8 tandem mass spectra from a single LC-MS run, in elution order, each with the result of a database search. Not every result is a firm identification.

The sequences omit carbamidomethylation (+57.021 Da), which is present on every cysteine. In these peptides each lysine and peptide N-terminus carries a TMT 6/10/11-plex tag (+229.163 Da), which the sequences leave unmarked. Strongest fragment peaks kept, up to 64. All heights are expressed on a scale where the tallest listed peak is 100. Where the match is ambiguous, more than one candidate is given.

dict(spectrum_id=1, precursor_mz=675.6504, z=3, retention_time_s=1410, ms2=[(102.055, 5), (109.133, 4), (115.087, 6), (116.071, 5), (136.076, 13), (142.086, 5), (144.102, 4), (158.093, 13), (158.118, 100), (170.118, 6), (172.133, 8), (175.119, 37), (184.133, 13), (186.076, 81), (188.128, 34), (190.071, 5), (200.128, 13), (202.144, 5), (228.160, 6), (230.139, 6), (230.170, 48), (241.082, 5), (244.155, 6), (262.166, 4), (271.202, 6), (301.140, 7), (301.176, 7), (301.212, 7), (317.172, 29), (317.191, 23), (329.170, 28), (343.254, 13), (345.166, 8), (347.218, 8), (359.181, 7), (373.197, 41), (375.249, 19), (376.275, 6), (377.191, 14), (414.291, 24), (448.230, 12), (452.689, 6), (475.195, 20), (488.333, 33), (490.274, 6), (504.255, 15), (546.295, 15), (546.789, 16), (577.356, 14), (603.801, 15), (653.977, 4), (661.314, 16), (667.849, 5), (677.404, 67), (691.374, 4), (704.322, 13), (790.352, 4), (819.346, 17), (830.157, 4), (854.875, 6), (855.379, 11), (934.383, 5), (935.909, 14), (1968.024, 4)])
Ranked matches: {"IAYQRN[+0.9840]DDDEEEAAR": 0.75, "IAYQ[+0.9840]RNDDDEEEAAR": 0.25}
The site of the modification is ambiguous.
Measured neutral mass: 2023.929 Da
Fragment annotation under the best match: {"imm. E": 102.055, "imm. Y": 136.076, "y1-NH3": 158.093, "y1": 175.119, "whole tag": 230.170, "y3": 317.191, "b1": 343.254, "b2": 414.291, "int YQR": 448.230, "b3": 577.356, "b8(2+)": 603.801, "b9(2+)": 661.314, "y6": 704.322, "b11(2+)": 790.352, "y7": 819.346, "b12(2+)": 854.875, "b12(2+) iso1": 855.379, "y8": 934.383}

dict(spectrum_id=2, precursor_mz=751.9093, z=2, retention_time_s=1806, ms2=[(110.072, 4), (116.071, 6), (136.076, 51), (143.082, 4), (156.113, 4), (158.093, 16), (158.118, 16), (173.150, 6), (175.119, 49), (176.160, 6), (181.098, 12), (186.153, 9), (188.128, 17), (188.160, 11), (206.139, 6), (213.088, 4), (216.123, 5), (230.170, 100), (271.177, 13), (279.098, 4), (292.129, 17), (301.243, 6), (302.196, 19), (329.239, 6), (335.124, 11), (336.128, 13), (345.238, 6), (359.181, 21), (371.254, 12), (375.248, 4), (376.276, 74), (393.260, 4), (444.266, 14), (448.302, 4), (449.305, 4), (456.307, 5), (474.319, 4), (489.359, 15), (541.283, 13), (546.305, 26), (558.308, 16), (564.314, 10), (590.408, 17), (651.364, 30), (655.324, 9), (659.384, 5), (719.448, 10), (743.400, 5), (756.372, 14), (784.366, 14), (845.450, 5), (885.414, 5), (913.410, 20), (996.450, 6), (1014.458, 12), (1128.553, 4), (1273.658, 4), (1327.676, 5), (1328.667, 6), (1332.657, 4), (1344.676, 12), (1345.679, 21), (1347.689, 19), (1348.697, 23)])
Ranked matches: {"VDD[-18.0106]NEETIK": 0.90}
Theoretical neutral mass: 1501.8030 Da
Share of listed intensity explained: 38%
Measured neutral mass: 1501.804 Da
Residues whose order the peaks leave open: none
Fragment annotation: {"whole tag": 230.170, "a1": 301.243, "b1": 329.239, "y1": 376.276, "b2": 444.266, "y2": 489.359, "b3": 541.283, "y3": 590.408, "b4": 655.324, "y4": 719.448, "p-NH3(2+)": 743.400, "a5": 756.372, "b5": 784.366, "a6": 885.414, "b6": 913.410, "b7-H2O": 996.450, "b7": 1014.458}

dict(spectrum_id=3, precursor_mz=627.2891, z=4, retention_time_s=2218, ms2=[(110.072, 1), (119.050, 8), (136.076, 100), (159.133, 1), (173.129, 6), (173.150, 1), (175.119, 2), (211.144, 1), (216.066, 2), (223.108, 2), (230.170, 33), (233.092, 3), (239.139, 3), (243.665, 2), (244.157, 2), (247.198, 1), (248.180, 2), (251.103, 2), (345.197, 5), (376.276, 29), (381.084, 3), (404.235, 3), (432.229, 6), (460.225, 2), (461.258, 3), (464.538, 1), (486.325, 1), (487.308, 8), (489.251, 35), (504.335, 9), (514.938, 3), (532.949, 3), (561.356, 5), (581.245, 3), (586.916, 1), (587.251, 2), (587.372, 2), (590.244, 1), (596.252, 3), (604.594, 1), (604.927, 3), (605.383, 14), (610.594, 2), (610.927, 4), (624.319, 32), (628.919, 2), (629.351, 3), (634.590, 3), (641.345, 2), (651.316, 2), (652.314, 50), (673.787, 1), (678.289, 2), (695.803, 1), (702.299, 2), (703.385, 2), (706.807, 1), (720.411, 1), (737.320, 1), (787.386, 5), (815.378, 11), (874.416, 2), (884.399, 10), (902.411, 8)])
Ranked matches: {"DSGYYSLTAENSSGSDTQK with a calcium ion in place of two protons (+37.947 Da); the site is not settled": 0.90}
Measured neutral mass: 2505.127 Da
Fragment annotation: {"imm. Y": 136.076, "int YS-CO": 223.108, "whole tag": 230.170, "int YS-H2O": 233.092, "y2-NH3(2+)": 244.157, "int YS": 251.103, "b1": 345.197, "y1": 376.276, "a2": 404.235, "b2": 432.229, "a3": 461.258, "y2-H2O": 486.325, "y2-NH3": 487.308, "b3": 489.251, "y2": 504.335, "y9-NH3(2+)": 587.251, "y3-H2O": 587.372, "y3": 605.383, "a4": 624.319, "b4": 652.314, "y11(2+)": 695.803, "y12-H2O(2+)": 737.320, "a5": 787.386, "b5": 815.378, "a6": 874.416, "b6-H2O": 884.399, "b6": 902.411}

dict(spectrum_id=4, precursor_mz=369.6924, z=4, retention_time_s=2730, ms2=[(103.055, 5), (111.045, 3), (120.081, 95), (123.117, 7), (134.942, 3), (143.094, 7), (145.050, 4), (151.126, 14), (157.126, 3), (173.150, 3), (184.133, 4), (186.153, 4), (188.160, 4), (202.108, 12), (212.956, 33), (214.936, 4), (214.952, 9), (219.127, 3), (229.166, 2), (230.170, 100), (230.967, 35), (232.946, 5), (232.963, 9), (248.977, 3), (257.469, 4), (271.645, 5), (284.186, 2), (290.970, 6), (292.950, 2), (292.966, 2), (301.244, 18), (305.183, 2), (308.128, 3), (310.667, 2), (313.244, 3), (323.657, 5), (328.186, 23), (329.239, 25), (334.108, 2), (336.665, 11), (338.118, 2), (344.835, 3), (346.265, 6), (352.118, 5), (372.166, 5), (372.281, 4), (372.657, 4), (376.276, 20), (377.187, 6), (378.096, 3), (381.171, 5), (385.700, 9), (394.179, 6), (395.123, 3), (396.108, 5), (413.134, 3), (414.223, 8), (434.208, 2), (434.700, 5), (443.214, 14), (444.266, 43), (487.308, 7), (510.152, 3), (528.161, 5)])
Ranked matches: no reliable match
Measured neutral mass: 1474.740 Da

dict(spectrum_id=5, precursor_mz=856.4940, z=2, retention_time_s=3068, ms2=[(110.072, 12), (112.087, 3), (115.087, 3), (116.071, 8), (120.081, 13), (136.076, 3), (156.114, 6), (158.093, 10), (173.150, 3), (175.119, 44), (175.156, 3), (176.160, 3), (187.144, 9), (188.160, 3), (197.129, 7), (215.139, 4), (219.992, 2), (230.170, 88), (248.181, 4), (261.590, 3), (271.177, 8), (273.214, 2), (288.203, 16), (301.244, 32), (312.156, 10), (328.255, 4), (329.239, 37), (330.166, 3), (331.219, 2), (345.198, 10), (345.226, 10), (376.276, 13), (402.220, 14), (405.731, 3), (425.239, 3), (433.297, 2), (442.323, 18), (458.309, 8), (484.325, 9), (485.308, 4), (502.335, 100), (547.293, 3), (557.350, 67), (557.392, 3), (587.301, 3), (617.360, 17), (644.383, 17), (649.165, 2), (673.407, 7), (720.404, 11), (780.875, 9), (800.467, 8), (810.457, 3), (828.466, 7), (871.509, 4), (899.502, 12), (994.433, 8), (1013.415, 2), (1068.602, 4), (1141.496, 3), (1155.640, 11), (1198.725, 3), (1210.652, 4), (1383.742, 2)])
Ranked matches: {"VLDSPSAPVN[+0.9840]LTIR": 0.99}
Theoretical neutral mass: 1710.9719 Da
Share of listed intensity explained: 75%
Measured neutral mass: 1710.973 Da
Residues whose order the peaks leave open: P5-S6, P8-V9, L11-T12
Fragment annotation: {"imm. R-NH3": 112.087, "y1-NH3": 158.093, "y1": 175.119, "int LT-CO": 187.144, "int PV": 197.129, "int LT": 215.139, "whole tag": 230.170, "y2-NH3": 271.177, "y2": 288.203, "a1": 301.244, "int PVN[+0.9840]": 312.156, "b1": 329.239, "int N[+0.9840]LT": 330.166, "int PVN[+0.9840]L": 425.239, "b2": 442.323, "y4-H2O": 484.325, "y4-NH3": 485.308, "y4": 502.335, "b3": 557.350, "y5": 617.360, "b4": 644.383, "a6": 800.467, "b6-H2O": 810.457, "b6": 828.466, "a7": 871.509, "b7": 899.502, "y10": 1068.602, "y11": 1155.640, "b10": 1210.652, "y13": 1383.742}

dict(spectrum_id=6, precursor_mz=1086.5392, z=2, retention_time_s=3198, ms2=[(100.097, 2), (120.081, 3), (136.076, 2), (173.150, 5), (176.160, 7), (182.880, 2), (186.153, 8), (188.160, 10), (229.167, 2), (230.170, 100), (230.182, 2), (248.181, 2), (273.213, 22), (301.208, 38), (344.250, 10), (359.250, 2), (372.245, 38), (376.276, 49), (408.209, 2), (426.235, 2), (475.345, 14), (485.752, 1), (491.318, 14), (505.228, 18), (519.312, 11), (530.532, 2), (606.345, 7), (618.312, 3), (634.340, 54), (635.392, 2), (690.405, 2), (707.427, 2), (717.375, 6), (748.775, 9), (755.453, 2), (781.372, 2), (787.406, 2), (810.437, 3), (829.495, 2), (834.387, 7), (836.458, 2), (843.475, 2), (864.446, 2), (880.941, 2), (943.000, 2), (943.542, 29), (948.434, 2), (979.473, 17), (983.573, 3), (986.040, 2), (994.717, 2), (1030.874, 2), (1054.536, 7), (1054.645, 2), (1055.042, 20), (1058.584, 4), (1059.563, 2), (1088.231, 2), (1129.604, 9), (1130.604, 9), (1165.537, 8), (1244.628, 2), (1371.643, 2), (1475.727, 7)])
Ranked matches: {"AAFDM[+15.9949]FDADGGGD[-18.0106]ISVK": 0.65, "AAFDM[+15.9949]FDADGGGDIS[-18.0106]VK": 0.20}
The site of the modification is ambiguous.
Measured neutral mass: 2171.064 Da
Fragment annotation under the best match: {"imm. F": 120.081, "whole tag": 230.170, "a1": 273.213, "b1": 301.208, "a2": 344.250, "y1-NH3": 359.250, "b2": 372.245, "y1": 376.276, "y2": 475.345, "a3": 491.318, "b3": 519.312, "a4": 606.345, "b4": 634.340, "b5-CH4SO": 717.375, "y5-NH3": 755.453, "b5": 781.372, "y6": 829.495, "b6-CH4SO": 864.446, "y8": 943.542, "b7-CH4SO": 979.473, "p-CH4SO(2+)": 1054.536, "y10": 1129.604, "y10 iso1": 1130.604, "b9-CH4SO": 1165.537, "y11": 1244.628}

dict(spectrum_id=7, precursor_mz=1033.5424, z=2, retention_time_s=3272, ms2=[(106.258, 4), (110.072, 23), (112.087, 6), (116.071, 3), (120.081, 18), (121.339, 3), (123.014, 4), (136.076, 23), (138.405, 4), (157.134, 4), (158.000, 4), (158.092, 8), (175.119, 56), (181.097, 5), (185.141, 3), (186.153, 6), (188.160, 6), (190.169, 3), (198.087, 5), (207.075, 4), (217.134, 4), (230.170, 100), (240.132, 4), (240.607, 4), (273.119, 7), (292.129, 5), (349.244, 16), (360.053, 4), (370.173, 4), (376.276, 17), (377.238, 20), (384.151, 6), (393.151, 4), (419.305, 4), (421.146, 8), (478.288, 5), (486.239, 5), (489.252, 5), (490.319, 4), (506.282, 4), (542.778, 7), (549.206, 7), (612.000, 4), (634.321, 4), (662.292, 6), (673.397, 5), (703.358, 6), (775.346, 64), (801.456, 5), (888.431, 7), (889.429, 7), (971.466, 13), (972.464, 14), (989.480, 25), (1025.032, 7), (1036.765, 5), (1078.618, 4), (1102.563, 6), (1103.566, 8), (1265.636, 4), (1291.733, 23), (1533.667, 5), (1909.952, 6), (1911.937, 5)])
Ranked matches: {"FED[-18.0106]GDLTLYQSNAILR": 0.45, "FEDGD[-18.0106]LTLYQSNAILR": 0.45}
The site of the modification is ambiguous.
Measured neutral mass: 2065.070 Da
Fragment annotation under the best match: {"imm. R-NH3": 112.087, "imm. F": 120.081, "imm. Y": 136.076, "y1-NH3": 158.092, "y1": 175.119, "whole tag": 230.170, "int SNA": 273.119, "int YQ": 292.129, "a1": 349.244, "b1": 377.238, "a2": 478.288, "b2": 506.282, "y6": 673.397, "b5": 775.346, "y7": 801.456, "b6": 888.431, "b6 iso1": 889.429, "b7-H2O": 971.466, "b7-H2O iso1": 972.464, "b7": 989.480, "p-NH3(2+)": 1025.032, "b8": 1102.563, "b8 iso1": 1103.566, "b9": 1265.636, "y11": 1291.733}

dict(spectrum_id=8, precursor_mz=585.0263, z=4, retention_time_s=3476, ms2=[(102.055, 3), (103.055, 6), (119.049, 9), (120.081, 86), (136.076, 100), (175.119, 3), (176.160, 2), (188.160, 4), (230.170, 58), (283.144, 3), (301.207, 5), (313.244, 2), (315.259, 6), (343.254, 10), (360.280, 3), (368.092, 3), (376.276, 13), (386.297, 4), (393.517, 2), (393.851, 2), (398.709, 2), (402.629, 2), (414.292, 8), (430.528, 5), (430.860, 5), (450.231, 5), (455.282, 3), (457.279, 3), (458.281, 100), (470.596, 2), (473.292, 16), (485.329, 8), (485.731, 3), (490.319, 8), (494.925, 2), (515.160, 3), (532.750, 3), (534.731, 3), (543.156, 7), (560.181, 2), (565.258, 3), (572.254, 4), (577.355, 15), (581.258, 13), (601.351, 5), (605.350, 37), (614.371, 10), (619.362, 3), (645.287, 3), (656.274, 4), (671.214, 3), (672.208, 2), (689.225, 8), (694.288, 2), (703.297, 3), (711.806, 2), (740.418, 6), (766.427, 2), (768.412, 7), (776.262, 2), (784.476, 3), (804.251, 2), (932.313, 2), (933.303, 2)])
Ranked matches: {"IDFYFDENPYFENK with a calcium ion in place of two protons (+37.947 Da) (unlocalised)": 0.90}
Measured neutral mass: 2336.076 Da
Fragment annotation: {"imm. E": 102.055, "imm. F": 120.081, "imm. Y": 136.076, "whole tag": 230.170, "a1": 315.259, "b1": 343.254, "y1": 376.276, "b2": 458.281, "y2-NH3": 473.292, "y2": 490.319, "a3": 577.355, "y3-H2O": 601.351, "b3": 605.350, "y3": 619.362, "y8-H2O(2+)": 645.287, "y9-NH3(2+)": 703.297, "y9(2+)": 711.806, "a4": 740.418, "y4": 766.427, "b4": 768.412}

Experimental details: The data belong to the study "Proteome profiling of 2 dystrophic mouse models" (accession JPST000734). Organism: Mus musculus. The sample: strain: C57BL/6 background; material: tibialis anterior muscle; health: mixed: healthy and Duchenne muscular dystrophy models; time: 80 weeks of age; multiplexed genotypes: wild type, mdx, mdx52 (3 mice each); fraction: IEF fraction 13. Protease used: trypsin. Instrument: Q Exactive; fragmentation: HCD.